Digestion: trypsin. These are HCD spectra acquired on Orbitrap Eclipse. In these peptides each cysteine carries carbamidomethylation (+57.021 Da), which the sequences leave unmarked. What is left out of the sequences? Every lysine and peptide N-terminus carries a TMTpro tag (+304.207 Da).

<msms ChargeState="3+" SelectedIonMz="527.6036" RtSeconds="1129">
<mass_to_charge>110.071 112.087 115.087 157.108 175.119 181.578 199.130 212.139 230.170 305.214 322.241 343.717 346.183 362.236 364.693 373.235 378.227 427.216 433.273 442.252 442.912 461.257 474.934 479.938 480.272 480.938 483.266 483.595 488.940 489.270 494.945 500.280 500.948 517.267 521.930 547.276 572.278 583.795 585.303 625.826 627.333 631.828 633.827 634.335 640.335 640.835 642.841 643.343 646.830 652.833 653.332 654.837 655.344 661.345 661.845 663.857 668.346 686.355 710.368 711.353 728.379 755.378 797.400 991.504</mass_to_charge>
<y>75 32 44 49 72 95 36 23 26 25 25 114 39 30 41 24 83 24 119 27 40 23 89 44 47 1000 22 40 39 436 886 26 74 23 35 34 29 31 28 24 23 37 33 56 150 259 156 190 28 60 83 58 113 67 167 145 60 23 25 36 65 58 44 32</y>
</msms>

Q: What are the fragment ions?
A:
  112.09 immonium R-NH3
  157.11 y1-H2O
  175.12 y1
  305.21 intact tag
  343.72 b4 2+
  346.18 y3
  362.24 b1
  364.69 y6 2+
  378.23 b5-H3PO4 2+
  427.22 b5 2+
  433.27 b2
  494.95 parent-H3PO4 3+
  521.93 parent-NH3 3+
  710.37 y6-H2O
  711.35 y6-NH3
  728.38 y6
  797.40 y7-H3PO4

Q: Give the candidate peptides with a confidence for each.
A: GAPRS[Phospho]PERNGR
Reliability: 0.99
Other candidates: none in contention

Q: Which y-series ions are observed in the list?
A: y1, y3 and y6.

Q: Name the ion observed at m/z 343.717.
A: The ion observed at m/z 343.717 is b4 2+. It represents the first 4 residues (GAPR), charge 2+.